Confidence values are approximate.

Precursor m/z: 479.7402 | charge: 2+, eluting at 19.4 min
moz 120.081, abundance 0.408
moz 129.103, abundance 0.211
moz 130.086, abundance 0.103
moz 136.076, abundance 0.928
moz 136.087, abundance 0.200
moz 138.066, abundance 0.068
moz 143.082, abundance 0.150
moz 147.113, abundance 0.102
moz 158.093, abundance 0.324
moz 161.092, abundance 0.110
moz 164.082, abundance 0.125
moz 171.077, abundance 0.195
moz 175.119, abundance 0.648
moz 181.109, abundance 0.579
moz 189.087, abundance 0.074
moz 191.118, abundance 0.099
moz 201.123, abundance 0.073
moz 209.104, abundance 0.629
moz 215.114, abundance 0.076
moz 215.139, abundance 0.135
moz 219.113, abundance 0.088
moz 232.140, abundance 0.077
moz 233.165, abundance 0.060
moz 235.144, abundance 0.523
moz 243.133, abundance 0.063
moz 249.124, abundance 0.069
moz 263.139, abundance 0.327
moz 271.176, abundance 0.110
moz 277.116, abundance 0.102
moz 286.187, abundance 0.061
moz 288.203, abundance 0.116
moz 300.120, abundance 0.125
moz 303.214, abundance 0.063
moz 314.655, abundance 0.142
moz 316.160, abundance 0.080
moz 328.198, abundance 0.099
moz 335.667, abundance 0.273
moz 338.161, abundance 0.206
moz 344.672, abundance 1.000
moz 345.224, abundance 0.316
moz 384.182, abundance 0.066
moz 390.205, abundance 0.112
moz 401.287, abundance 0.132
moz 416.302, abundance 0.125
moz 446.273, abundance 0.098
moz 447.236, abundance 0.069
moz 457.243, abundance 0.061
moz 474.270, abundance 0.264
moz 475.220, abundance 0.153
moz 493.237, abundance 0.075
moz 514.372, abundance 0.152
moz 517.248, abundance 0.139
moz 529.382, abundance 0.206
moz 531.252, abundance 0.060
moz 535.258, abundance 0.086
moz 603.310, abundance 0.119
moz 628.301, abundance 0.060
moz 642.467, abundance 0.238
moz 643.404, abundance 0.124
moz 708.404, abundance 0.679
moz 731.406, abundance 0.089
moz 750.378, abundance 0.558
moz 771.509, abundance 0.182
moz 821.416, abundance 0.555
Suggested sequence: HAFEEGLR
Confidence: 0.99
Modified residues: none | Chemical formula: C42H63N13O13 | Calculated monoisotopic mass: 957.4668 Da | Explained intensity: 37% | Source protein: Calcineurin-binding protein cabin-1 (CABIN1, Q9Y6J0) | Residues: 145-152 | Neutral mass: 957.466 Da | Residues the ladder does not order: none
Peak labels:
moz 120.081, abundance 0.408, id imm F
moz 129.103, abundance 0.211, id ?
moz 130.086, abundance 0.103, id ?
moz 136.076, abundance 0.928, id ?
moz 136.087, abundance 0.200, id ?
moz 138.066, abundance 0.068, id ?
moz 143.082, abundance 0.150, id ?
moz 147.113, abundance 0.102, id ?
moz 158.093, abundance 0.324, id y1-NH3
moz 161.092, abundance 0.110, id ?
moz 164.082, abundance 0.125, id ?
moz 171.077, abundance 0.195, id ?
moz 175.119, abundance 0.648, id y1
moz 181.109, abundance 0.579, id a2
moz 189.087, abundance 0.074, id ?
moz 191.118, abundance 0.099, id ?
moz 201.123, abundance 0.073, id ?
moz 209.104, abundance 0.629, id b2
moz 215.114, abundance 0.076, id ?
moz 215.139, abundance 0.135, id ?
moz 219.113, abundance 0.088, id ?
moz 232.140, abundance 0.077, id ?
moz 233.165, abundance 0.060, id ?
moz 235.144, abundance 0.523, id ?
moz 243.133, abundance 0.063, id ?
moz 249.124, abundance 0.069, id ?
moz 263.139, abundance 0.327, id ?
moz 271.176, abundance 0.110, id y2-NH3
moz 277.116, abundance 0.102, id ?
moz 286.187, abundance 0.061, id ?
moz 288.203, abundance 0.116, id y2
moz 300.120, abundance 0.125, id ?
moz 303.214, abundance 0.063, id ?
moz 314.655, abundance 0.142, id ?
moz 316.160, abundance 0.080, id ?
moz 328.198, abundance 0.099, id y3-NH3
moz 335.667, abundance 0.273, id ?
moz 338.161, abundance 0.206, id b3-H2O
moz 344.672, abundance 1.000, id ?
moz 345.224, abundance 0.316, id y3
moz 384.182, abundance 0.066, id ?
moz 390.205, abundance 0.112, id ?
moz 401.287, abundance 0.132, id ?
moz 416.302, abundance 0.125, id ?
moz 446.273, abundance 0.098, id ?
moz 447.236, abundance 0.069, id ?
moz 457.243, abundance 0.061, id y4-NH3
moz 474.270, abundance 0.264, id y4
moz 475.220, abundance 0.153, id ?
moz 493.237, abundance 0.075, id ?
moz 514.372, abundance 0.152, id ?
moz 517.248, abundance 0.139, id ?
moz 529.382, abundance 0.206, id ?
moz 531.252, abundance 0.060, id ?
moz 535.258, abundance 0.086, id ?
moz 603.310, abundance 0.119, id y5
moz 628.301, abundance 0.060, id ?
moz 642.467, abundance 0.238, id ?
moz 643.404, abundance 0.124, id ?
moz 708.404, abundance 0.679, id ?
moz 731.406, abundance 0.089, id ?
moz 750.378, abundance 0.558, id y6
moz 771.509, abundance 0.182, id ?
moz 821.416, abundance 0.555, id y7

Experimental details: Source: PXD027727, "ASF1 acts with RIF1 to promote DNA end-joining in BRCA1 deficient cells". The sample was taken from Homo sapiens. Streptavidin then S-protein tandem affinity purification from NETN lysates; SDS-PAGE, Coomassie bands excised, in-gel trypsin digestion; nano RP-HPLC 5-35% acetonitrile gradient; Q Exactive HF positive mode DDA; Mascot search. Experimental condition: strain: HEK293T; material: cells; genotype: overexpression of SFB-tagged ASF1A; treatment: bait: SFB-ASF1A; extract: tandem affinity purification. Protease for the digest: trypsin. The instrument in this experiment was Q Exactive HF; ions were fragmented by HCD.